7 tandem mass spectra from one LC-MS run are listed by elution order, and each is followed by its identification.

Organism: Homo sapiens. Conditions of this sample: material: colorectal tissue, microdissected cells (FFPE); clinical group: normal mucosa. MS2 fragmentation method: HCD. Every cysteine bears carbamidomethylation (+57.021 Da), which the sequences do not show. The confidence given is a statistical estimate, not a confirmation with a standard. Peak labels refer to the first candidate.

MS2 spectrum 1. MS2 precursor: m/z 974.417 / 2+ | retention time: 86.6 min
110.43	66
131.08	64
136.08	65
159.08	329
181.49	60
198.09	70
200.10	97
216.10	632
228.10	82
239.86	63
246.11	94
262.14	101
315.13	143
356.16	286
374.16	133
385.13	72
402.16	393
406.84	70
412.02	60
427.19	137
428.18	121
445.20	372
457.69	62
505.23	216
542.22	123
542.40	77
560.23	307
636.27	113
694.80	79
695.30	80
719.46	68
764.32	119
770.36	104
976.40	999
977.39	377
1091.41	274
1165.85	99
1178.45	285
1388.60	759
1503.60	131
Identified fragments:
mz,ion
131.08,a2
159.08,b2
198.09,internal-SQ-H2O
200.10,internal-QA
216.10,internal-SQ
228.10,b3-H2O
246.11,b3
262.14,y2
315.13,internal-QAD
356.16,b4-H2O
374.16,b4
402.16,internal-SQAD
427.19,b5-H2O
428.18,b5-NH3
445.20,b5
505.23,y4
542.22,b6-H2O
560.23,b6
636.27,y5
694.80,y12++
695.30,y12++ M+1
764.32,y6
770.36,b8
976.40,y8
1091.41,y9
1178.45,y10
1388.60,y12
1503.60,y13
Interpretation: SASQADPLSDPDQMNEDK
Reliability: firm, 99%
Elemental formula: C77H122N22O35S
Bonds covered: 12 of 17
Species: Homo sapiens
Stretches of unproven order: S1-A2, P7-L8, P11-D12, N15-E16, D17-K18

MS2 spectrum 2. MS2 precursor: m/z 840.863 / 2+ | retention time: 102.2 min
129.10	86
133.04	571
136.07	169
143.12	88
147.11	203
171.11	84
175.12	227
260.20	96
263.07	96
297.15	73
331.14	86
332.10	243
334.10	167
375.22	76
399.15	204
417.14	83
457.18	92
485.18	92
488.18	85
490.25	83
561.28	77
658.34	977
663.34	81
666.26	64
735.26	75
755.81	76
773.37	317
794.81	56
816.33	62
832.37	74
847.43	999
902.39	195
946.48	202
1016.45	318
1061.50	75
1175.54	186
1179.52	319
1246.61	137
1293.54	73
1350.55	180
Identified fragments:
mz,ion
129.10,y1-H2O
133.04,C(cam) immonium
136.07,Y immonium
143.12,a2
147.11,y1
171.11,b2
260.20,y2
331.14,b3
332.10,internal-CGN
375.22,y3
399.15,internal-DPAD
485.18,b5-NH3
490.25,y4
561.28,y5
658.34,y6
755.81,y13++
773.37,y7
1016.45,y9
1179.52,y10
Interpretation: GLCGNYNQ(deam)DPADDLK
Reliability: good, 85%
Next best: GLCGNYN(deam)QDPADDLK, speculative, 15%
The peaks do not settle the modification site.
Elemental formula: C69H105N19O28S
Bonds covered: 11 of 14
Species: Homo sapiens
Stretches of unproven order: G1-L2, G4-N5, N7-Q8

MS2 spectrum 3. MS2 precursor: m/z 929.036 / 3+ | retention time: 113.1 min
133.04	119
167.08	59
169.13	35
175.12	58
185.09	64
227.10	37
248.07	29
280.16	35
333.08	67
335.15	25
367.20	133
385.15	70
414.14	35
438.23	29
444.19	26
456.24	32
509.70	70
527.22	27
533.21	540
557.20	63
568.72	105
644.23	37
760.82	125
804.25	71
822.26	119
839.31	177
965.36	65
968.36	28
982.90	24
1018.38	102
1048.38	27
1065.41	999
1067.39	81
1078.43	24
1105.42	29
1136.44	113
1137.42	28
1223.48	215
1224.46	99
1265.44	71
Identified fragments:
mz,ion
133.04,C(cam) immonium
167.08,internal-PS-H2O
175.12,y1
185.09,internal-PS
227.10,internal-PE
248.07,internal-SC
333.08,internal-CGD
335.15,y2
385.15,b3-H2O
444.19,internal-SCPV
456.24,internal-PSLSA
533.21,y9++
557.20,b5-H2O
568.72,y10++
644.23,b6-H2O
760.82,y14++
804.25,b7-H2O
822.26,b7
839.31,y7
968.36,y8
1018.38,b9
1048.38,y9-NH3
1065.41,y9
1105.42,b10
1136.44,y10
1223.48,y11
1265.44,b11
Interpretation: ELCGDSCPVSCPSLSAPEGCESACR
Reliability: good, 90%
Elemental formula: C107H173N33O44S5
Bonds covered: 11 of 24
Species: Homo sapiens
Stretches of unproven order: E1-C7, P8-V9, P12-L14, G19-A23

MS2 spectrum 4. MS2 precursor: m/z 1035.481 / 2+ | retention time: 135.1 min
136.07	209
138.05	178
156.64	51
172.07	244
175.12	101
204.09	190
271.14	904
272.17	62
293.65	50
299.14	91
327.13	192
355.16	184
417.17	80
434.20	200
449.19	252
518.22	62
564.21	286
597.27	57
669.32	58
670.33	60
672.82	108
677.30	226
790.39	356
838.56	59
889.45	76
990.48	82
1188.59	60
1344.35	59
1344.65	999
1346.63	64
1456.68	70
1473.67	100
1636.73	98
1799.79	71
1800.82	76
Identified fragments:
mz,ion
136.07,Y immonium
172.07,b2
175.12,y1
271.14,b3
299.14,internal-YY-CO
327.13,internal-YY
355.16,internal-PEQ
417.17,b4-NH3
434.20,b4
449.19,y3
564.21,y4
597.27,b5
672.82,y11++
677.30,y5
790.39,y6
889.45,y7
1344.65,y11
1456.68,y12-NH3
Interpretation: NGVYYEPEQTVLIDNCR
Reliability: firm, 99%
Elemental formula: C89H136N24O31S
Bonds covered: 11 of 16
Species: Homo sapiens
Stretches of unproven order: N1-G2, P7-T10, N15-C16

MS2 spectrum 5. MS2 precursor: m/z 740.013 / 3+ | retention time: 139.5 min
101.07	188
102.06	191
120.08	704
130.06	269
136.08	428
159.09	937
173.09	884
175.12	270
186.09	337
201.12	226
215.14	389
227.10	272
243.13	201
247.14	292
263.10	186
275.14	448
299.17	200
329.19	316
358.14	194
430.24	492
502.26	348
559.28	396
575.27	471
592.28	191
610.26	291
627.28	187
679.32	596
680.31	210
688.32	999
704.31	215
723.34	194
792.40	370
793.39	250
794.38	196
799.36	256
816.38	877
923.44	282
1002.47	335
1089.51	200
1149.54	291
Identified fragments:
mz,ion
101.07,Q immonium
102.06,E immonium
120.08,F immonium
159.09,W immonium
173.09,y2
186.09,internal-GQ
299.17,internal-NAL
329.19,y3
430.24,y4
559.28,y5
610.26,b8-NH3
627.28,b8
688.32,y6
704.31,y12++
723.34,b9-NH3
793.39,b10-H2O
794.38,b10-NH3
799.36,y7-NH3
816.38,y7
1002.47,y8
1089.51,y9
Interpretation: GGGQAANALAFGNSWQEETRPG
Reliability: good, 90%
Elemental formula: C94H140N30O33
Bonds covered: 10 of 21
Species: Homo sapiens
Stretches of unproven order: G1-A8, L9-A10, F11-N13, P21-G22

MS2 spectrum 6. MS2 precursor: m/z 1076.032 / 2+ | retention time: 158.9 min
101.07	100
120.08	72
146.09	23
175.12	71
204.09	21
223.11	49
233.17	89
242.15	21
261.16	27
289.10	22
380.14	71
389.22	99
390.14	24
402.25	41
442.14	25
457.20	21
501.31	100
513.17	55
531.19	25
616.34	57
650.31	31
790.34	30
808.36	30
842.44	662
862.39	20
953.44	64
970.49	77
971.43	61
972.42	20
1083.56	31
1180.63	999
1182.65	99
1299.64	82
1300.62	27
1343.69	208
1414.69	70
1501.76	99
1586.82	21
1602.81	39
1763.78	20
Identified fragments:
mz,ion
101.07,Q immonium
120.08,F immonium
175.12,y1
233.17,a2
242.15,internal-LQ
261.16,b2
289.10,internal-QC
389.22,b3
390.14,internal-QCT
402.25,y3
501.31,y4
616.34,y5
790.34,b7-H2O
808.36,b7
842.44,y7
970.49,y8
971.43,b8
1180.63,y10
1343.69,y11
1501.76,y13
1602.81,y14
Interpretation: FLQCTSAYPLQPEDVNLR
Reliability: firm, 99%
Elemental formula: C95H147N25O30S
Bonds covered: 12 of 17
Species: Homo sapiens
Stretches of unproven order: F1-L2, S6-A7, P9-L10, P12-E13, N16-L17

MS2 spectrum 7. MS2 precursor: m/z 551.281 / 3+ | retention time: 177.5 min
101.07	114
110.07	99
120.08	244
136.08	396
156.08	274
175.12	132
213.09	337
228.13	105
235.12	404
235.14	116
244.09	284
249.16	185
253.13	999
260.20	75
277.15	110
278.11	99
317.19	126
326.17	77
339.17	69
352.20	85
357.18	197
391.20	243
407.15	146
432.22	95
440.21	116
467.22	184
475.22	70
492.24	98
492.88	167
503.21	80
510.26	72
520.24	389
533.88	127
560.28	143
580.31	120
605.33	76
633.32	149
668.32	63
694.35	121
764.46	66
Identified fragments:
mz,ion
110.07,H immonium
136.08,Y immonium
156.08,y1
213.09,internal-PD
228.13,internal-IN
235.12,y2-H2O
244.09,internal-NE
249.16,a2
253.13,y2
277.15,b2
278.11,internal-YN
326.17,internal-IPD
339.17,y6-NH3++
352.20,y3
357.18,internal-NEI
391.20,b3
407.15,internal-YNE
440.21,internal-PDIN
467.22,y4
492.24,a4
503.21,b4-NH3
510.26,y9++
520.24,b4
580.31,y5
605.33,a5
633.32,b5
668.32,internal-PDINLD
694.35,y6
Interpretation: IYNEIPDINLDVPH
Reliability: firm, 99%
Elemental formula: C75H114N18O24
Bonds covered: 10 of 13
Species: Homo sapiens
Stretches of unproven order: I1-Y2, P6-I8